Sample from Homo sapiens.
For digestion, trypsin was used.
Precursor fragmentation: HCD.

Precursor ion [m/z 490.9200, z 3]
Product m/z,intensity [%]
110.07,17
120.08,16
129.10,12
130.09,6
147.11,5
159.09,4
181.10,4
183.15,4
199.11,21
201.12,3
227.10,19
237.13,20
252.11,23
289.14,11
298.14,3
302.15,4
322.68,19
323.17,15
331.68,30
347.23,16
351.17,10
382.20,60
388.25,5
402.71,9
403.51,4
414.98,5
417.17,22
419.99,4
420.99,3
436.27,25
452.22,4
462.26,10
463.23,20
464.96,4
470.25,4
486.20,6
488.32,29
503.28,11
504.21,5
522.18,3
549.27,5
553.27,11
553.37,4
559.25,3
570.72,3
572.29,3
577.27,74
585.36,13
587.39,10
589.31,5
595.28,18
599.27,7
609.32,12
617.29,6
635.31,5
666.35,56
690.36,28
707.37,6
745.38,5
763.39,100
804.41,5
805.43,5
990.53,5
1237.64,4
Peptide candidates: {"[+42.0106]-TTVHNIPGFDSIK": "fairly high"}
Modifications: acetylation on the N-terminus | Theoretical neutral mass: 1469.7514 Da | Error: -9.0 ppm | Explained intensity: 66% | Bond coverage: 8 of 12 | Species: Homo sapiens | Measured neutral mass: 1469.738 Da
Peaks accounted for:
110.07: imm H
120.08: imm F
129.10: y1-H2O
130.09: y1-NH3
147.11: y1
201.12: internal TV
227.10: b2-H2O
237.13: internal VH
252.11: internal HN
289.14: b5-H2O^2
298.14: b5^2
302.15: internal PGF
347.23: y3
382.20: y7^2
417.17: internal PGFD
452.22: internal TVHN
462.26: y4
463.23: b4-H2O
504.21: internal PGFDS
577.27: b5-H2O
595.28: b5
609.32: y5
617.29: internal PGFDSI
666.35: y6
690.36: b6-H2O
745.38: y7-H2O
763.39: y7
805.43: b7
990.53: y9